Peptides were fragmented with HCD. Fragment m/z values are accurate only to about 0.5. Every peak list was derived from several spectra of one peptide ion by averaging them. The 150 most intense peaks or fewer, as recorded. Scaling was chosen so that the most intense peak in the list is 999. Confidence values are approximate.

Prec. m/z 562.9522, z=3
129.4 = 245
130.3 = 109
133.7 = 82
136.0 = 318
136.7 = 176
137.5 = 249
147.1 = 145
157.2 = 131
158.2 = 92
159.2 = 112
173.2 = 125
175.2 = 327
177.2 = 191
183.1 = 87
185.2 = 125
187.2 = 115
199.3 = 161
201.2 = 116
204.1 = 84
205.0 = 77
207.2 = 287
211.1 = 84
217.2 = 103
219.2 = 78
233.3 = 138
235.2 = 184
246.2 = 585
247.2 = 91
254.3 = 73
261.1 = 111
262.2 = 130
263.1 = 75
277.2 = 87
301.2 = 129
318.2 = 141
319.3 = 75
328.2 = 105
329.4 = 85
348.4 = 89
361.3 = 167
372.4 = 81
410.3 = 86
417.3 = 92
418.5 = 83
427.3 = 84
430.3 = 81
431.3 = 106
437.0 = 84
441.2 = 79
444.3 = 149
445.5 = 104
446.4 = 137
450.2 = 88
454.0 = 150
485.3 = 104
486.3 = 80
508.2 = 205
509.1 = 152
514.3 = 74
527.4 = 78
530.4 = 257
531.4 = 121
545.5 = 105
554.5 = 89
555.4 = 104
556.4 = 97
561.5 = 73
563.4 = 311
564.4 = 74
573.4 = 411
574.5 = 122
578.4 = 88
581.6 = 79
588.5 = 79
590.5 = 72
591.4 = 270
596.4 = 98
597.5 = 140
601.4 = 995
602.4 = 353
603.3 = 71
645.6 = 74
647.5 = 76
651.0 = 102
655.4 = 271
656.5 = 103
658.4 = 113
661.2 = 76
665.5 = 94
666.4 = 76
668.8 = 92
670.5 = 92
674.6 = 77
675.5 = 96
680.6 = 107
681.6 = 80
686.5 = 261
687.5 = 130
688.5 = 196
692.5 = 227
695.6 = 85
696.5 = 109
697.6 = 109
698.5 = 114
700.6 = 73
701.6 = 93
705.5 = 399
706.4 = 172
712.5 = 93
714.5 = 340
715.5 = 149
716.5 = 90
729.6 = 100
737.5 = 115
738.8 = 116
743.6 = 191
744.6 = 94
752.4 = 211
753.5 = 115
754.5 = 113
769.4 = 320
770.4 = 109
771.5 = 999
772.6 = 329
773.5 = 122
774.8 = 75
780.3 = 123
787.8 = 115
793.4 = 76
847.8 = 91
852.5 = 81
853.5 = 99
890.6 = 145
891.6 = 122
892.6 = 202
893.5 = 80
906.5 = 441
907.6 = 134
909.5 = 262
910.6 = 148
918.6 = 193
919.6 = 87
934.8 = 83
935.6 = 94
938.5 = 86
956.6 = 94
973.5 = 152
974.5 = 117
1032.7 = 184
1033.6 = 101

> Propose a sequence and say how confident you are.
1. RPLYAIGFNFM[+15.9949]DAR (confidence 99%)

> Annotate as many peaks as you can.
157.2 is y(1)-H2O | 175.2 is y(1) | 246.2 is y(2) | 254.3 is b(2) | 361.3 is y(3) | 530.4 is b(4) | 531.4 is b(4) isotope | 573.4 is a(5) | 590.5 is b(10)^2+ | 601.4 is b(5) | 602.4 is b(5) isotope | 655.4 is y(5) | 656.5 is y(5) isotope | 661.2 is y(11)^2+ | 696.5 is b(6)-H2O | 714.5 is b(6) | 715.5 is b(6) isotope | 752.4 is y(6)-NH3 | 753.5 is y(6)-NH3 isotope | 769.4 is y(6) | 770.4 is y(6) isotope | 771.5 is b(7) | 772.6 is b(7) isotope | 918.6 is b(8) | 919.6 is b(8) isotope | 973.5 is y(8) | 974.5 is y(8) isotope | 1032.7 is b(9) | 1033.6 is b(9) isotope

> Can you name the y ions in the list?
y1, y2, y3, y5, y6, y8 and y11.